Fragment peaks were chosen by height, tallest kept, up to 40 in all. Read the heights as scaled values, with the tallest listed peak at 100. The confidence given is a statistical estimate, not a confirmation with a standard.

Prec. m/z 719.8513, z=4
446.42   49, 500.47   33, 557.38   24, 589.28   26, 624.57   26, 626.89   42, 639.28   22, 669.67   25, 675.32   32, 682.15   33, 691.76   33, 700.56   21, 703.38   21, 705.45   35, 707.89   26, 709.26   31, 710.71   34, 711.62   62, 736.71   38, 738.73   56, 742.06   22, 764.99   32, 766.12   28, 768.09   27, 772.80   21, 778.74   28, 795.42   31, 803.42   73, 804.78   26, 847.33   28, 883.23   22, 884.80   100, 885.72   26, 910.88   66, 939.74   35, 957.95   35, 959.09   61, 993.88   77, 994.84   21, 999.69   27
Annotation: 557.38: y9^2+ | 675.32: y5 | 738.73: y12^2+ | 772.80: b19^3+ | 803.42: y13^2+ | 884.80: y14^2+ | 993.88: y16^2+
Peptide call: FN(+0.98)KEQQNAFYEILHLPN(+0.98)LNEEQR
P(correct): 20%
Other possibilities: FNKEQQN(+0.98)AFYEILHLPN(+0.98)LNEEQR, 15%; FN(+0.98)KEQQN(+0.98)AFYEILHLPNLNEEQR, 15%; FN(+0.98)KEQ(+0.98)QNAFYEILHLPNLNEEQR, 5%
The site of the modification is ambiguous.
Neutral mass: 2875.376 Da

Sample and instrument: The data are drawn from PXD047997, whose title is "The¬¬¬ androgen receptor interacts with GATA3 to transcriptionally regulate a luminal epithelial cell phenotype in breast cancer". The material is from Homo sapiens. Peptides were generated by digestion with trypsin. The instrument was LTQ Orbitrap Velos, and the fragmentation method was CID. Fragment tolerance: 0.5 m/z.